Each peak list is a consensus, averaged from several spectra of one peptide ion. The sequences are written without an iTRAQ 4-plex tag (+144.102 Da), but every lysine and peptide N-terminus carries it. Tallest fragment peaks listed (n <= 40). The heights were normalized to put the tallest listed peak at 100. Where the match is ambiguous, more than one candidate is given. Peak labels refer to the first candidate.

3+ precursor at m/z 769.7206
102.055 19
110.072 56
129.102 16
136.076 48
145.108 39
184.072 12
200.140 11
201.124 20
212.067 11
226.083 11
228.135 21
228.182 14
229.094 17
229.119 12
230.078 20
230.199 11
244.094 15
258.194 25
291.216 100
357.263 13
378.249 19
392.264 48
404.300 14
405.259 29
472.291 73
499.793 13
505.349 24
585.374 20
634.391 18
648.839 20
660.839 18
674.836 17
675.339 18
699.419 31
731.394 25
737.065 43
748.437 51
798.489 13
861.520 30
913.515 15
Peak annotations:
  102.055 immonium E
  110.072 immonium H
  145.108 whole tag
  200.140 internal IN-CO
  201.124 internal DI-CO
  226.083 internal NE-H2O
  228.135 internal IN
  229.119 internal DI
  230.078 internal DN
  230.199 a1+
  244.094 internal NE
  258.194 b1+
  291.216 y1+
  357.263 b2+
  392.264 y2+
  472.291 b3+
  499.793 y7++
  505.349 y3+
  585.374 b4+
  634.391 y4+
  648.839 y10-H3PO4++
  674.836 b11-H3PO4++
  675.339 b11-H3PO4++ isotope
  699.419 b5+
  737.065 p-H3PO4+++
  748.437 y5+
  798.489 b6+
  861.520 y6+
  913.515 b7+
Top candidate: LVDINVDNS(ph)DHLNEITK
Confidence: confident
Order taken from the database: N8-D10

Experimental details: This one is from Plasmodium falciparum. Frag. method: HCD.